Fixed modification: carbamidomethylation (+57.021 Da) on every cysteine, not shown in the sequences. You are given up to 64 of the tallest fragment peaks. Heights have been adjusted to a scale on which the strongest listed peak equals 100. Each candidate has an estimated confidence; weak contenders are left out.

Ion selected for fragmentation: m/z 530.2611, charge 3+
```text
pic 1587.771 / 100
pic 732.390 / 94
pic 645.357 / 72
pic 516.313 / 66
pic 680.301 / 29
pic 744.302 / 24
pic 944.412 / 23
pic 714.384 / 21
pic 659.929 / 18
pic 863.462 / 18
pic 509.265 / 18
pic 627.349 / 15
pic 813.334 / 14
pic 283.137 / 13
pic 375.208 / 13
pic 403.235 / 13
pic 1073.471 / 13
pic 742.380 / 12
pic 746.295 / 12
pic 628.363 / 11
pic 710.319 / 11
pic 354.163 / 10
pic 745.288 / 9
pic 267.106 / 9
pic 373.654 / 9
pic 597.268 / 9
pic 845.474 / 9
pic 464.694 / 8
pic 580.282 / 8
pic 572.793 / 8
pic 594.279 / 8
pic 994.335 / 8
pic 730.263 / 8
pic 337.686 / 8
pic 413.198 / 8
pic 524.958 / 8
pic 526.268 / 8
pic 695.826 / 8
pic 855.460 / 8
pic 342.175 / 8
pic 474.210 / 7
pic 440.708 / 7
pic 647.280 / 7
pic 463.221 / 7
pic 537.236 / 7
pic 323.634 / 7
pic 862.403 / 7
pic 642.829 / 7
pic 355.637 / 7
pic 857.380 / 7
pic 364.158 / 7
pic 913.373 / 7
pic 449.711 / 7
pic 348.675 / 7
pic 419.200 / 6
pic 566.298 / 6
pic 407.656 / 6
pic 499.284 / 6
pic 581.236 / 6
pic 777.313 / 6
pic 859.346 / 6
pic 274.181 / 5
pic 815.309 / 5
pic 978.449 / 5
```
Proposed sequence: N[Deamidated]KHESM[Oxidation]ISELEVR
Probability correct: 0.65
Not ruled out: none
Peak assignments: 364.158 (b3-NH3), 403.235 (y3), 499.284 (y4-NH3), 516.313 (y4), 537.236 (b9++), 597.268 (b5), 627.349 (y5-H2O), 645.357 (y5), 680.301 (b6-CH4SO), 714.384 (y6-H2O), 732.390 (y6), 744.302 (b6), 845.474 (y7), 857.380 (b7), 944.412 (b8), 1073.471 (b9)

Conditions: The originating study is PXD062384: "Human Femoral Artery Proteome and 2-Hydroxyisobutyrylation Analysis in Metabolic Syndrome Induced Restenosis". Sample source (organism): Homo sapiens. The peptides result from digestion with trypsin. The instrument was timsTOF Pro. These are deconvoluted peaks, so an ion of higher charge, the precursor included, can appear at its 1+ m/z.